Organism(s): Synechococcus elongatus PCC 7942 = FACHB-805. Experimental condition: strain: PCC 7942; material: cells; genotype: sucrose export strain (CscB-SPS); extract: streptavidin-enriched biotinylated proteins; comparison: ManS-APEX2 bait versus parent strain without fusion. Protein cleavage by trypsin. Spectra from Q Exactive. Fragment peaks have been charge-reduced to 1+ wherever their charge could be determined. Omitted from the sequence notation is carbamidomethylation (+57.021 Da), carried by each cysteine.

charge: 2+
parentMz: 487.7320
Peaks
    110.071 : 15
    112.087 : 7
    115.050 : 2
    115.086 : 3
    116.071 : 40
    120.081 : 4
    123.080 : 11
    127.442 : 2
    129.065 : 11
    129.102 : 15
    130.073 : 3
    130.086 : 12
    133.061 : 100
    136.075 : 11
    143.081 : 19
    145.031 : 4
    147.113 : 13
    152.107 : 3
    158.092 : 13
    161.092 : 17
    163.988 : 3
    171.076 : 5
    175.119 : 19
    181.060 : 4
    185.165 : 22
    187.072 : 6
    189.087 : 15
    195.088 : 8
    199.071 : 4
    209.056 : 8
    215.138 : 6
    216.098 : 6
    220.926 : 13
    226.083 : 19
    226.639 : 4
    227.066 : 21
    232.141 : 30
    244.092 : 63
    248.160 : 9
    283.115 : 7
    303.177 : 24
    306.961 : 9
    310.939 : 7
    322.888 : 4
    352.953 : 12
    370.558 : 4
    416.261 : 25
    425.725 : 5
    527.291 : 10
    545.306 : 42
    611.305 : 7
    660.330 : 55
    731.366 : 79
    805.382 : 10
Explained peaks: immonium R-NH3 at 112.087 | int AG at 129.065 | y1-NH3 at 158.092 | y1 at 175.119 | int AD at 187.072 | a2 at 216.098 | b2-H2O at 226.083 | b2-NH3 at 227.066 | y2 at 232.141 | b2 at 244.092 | y3 at 303.177 | y4 at 416.261 | y5-H2O at 527.291 | y5 at 545.306 | y6 at 660.330 | y7 at 731.366
First choice: DQADELAGR
Confidence: confident
Precursor mass error: +3.0 ppm
Share of listed intensity explained: 49%
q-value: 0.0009
Order taken from the database: D1-Q2